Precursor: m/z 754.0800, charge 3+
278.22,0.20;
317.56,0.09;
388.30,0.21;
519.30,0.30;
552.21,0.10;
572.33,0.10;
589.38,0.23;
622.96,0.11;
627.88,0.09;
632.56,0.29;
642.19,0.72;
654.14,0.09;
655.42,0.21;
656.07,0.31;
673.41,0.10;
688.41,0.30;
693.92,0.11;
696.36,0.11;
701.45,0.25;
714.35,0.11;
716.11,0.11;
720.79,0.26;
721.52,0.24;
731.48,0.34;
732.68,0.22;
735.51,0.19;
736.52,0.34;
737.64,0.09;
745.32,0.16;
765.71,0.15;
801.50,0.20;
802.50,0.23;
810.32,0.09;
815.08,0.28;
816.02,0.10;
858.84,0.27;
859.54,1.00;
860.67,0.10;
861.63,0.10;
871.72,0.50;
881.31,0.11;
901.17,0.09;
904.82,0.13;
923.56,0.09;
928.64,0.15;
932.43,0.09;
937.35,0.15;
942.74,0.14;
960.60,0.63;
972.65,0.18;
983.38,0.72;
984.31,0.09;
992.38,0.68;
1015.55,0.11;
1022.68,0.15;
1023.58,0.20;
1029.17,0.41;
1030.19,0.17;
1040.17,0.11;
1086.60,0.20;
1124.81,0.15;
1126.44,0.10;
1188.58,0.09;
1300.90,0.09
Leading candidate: YNPDVVIDVATLTGAVIMALGK
Chance of being right: 99%
Other candidates: none
Modifications: none; Formula: C102H170N24O31S; Calculated mass: 2259.2185 Da; Error: -0.1 ppm; Explained intensity: 55%; Order not fixed by the main ion series: Y1-N2, P3-V5, D8-V9, T11-L12, G21-K22
Annotation:
- 278.22: b2
- 388.30: y4
- 519.30: y5
- 589.38: b5
- 632.56: y6
- 642.19: b12-H2O(2+)
- 688.41: b6
- 701.45: b13(2+)
- 731.48: y7
- 765.71: b15(2+)
- 801.50: b7
- 802.50: y8
- 815.08: b16(2+)
- 859.54: y9
- 860.67: y9+i
- 871.72: b17(2+)
- 937.35: b18(2+)
- 960.60: y10
- 972.65: b19(2+)
- 992.38: y20(2+)
- 1015.55: b9
- 1029.17: b20(2+)
- 1086.60: b10

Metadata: Species in the dataset: Bathymodiolus thermophilus and Bathymodiolus azoricus. The sample: material: gill tissue. Protease for the digest: trypsin. MS2 resolution: low (0.5 m/z tolerance).